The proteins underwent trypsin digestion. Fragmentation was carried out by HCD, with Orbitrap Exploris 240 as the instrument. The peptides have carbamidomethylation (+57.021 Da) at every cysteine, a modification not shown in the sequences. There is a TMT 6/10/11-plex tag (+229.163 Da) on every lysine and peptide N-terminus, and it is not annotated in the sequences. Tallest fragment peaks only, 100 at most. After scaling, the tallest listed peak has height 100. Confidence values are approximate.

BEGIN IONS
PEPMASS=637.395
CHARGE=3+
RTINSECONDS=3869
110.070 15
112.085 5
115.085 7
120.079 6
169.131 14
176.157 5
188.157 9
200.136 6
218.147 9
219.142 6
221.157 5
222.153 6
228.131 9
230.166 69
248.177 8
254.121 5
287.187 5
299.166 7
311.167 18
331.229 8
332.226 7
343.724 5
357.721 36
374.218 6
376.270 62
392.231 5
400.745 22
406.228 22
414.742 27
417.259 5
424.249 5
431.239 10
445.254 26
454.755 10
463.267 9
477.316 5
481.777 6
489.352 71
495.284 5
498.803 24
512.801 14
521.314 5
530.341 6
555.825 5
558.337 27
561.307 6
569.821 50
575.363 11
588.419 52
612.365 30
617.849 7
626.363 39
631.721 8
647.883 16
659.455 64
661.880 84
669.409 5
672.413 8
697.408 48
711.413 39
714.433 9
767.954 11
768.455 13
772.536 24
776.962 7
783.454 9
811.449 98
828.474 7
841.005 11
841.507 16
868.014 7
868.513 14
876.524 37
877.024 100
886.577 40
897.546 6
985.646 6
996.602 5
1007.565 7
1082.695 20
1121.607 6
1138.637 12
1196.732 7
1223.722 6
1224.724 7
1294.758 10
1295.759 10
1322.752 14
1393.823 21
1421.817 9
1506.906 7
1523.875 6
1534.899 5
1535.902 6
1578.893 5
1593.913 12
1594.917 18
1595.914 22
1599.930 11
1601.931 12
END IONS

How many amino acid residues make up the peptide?
Length: 14 residues.

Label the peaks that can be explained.
376.270 -> y1 +K, 489.352 -> y2 +L, 588.419 -> y3 +V, 659.455 -> y4 +A, 772.536 -> y5 +L, 886.577 -> y6 +N, 985.646 -> y7 +V, 1082.695 -> y8 +P, 1196.732 -> y9 +N, 287.187 -> b1 +G, 374.218 -> b2 +S, 445.254 -> b3 +A, 558.337 -> b4 +L, 714.433 -> b5 +R, 357.721 -> b5²⁺, 828.474 -> b6 +N, 414.742 -> b6²⁺, 463.267 -> b7²⁺ +P, 512.801 -> b8²⁺ +V, 1138.637 -> b9 +N, 569.821 -> b9²⁺, 626.363 -> b10²⁺ +L, 1322.752 -> b11 +A, 661.880 -> b11²⁺, 1421.817 -> b12 +V, 711.413 -> b12²⁺, 1534.899 -> b13 +L, 767.954 -> b13²⁺, 697.408 -> b5-NH3, 811.449 -> b6-NH3, 406.228 -> b6-NH3²⁺, 454.755 -> b7-NH3²⁺, 1007.565 -> b8-NH3, 1121.607 -> b9-NH3, 561.307 -> b9-NH3²⁺, 617.849 -> b10-NH3²⁺, 417.259 -> a3, 530.341 -> a4, 1294.758 -> a11, 1393.823 -> a12, 1506.906 -> a13, 631.721 -> precursor-NH3³⁺, 200.136 -> NL-CO internal, 228.131 -> NL internal, 299.166 -> NLA internal, 311.167 -> NPV internal, 424.249 -> PVNL internal, 495.284 -> PVNLA internal, 112.085 -> immonium R-NH3, 230.166 -> intact tag, 768.455 -> b13²⁺+i, 1295.759 -> a11+i, 1535.902 -> b13+i

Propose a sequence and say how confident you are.
* GSALRNPVNLAVLK [99%]

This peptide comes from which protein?
Glutamate receptor (Gria1, Q7TNB5), residues 753 to 766.

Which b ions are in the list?
b1, b2, b3, b4, b5, b6, b7, b8, b9, b10, b11, b12 and b13.

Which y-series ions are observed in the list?
y1, y2, y3, y4, y5, y6, y7, y8 and y9.

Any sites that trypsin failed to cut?
Total missed: 1 (after R5).